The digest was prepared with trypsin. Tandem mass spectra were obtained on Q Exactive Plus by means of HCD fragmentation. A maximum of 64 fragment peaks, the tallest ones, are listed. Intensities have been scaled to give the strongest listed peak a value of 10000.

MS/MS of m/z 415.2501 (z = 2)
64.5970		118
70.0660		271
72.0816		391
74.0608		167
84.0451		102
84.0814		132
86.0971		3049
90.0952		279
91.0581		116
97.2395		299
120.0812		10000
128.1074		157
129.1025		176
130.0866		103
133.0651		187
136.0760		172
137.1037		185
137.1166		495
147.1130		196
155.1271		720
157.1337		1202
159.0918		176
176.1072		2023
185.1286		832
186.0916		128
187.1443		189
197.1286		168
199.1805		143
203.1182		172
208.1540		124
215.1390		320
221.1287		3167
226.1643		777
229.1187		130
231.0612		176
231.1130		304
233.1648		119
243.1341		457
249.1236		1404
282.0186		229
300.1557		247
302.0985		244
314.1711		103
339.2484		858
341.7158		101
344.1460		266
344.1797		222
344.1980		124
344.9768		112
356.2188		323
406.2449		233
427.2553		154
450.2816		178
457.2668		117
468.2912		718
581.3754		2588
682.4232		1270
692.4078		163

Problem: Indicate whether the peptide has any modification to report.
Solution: Yep: a heavy SILAC label on K7.

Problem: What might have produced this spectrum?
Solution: FTLELAK[Label:13C(6)15N(2)] (0.99)

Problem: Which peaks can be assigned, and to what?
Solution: {"74.0608": "immonium T", "84.0451": "immonium E-H2O", "86.0971": "immonium L/I", "120.0812": "immonium F", "137.1166": "y1-H2O", "155.1271": "y1", "157.1337": "internal LA-CO", "185.1286": "internal LA", "187.1443": "internal TL-CO", "197.1286": "internal TL-H2O", "208.1540": "y2-H2O", "215.1390": "internal TL", "221.1287": "a2", "226.1643": "y2", "231.1130": "b2-H2O", "243.1341": "internal LE", "249.1236": "b2", "314.1711": "internal ELA", "339.2484": "y3", "341.7158": "y6 2+", "344.1797": "internal TLE", "344.1980": "b3-H2O", "356.2188": "internal LEL", "406.2449": "precursor-H2O 2+", "427.2553": "internal LELA", "450.2816": "y4-H2O", "457.2668": "internal TLEL", "468.2912": "y4", "581.3754": "y5", "682.4232": "y6"}

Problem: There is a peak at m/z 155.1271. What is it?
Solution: At m/z 155.1271 the ion is y1, which denotes the last residue (K), charge 1+.

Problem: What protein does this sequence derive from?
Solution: Glutamate dehydrogenase, mitochondrial (Gdh, P54385), residues 196 to 202.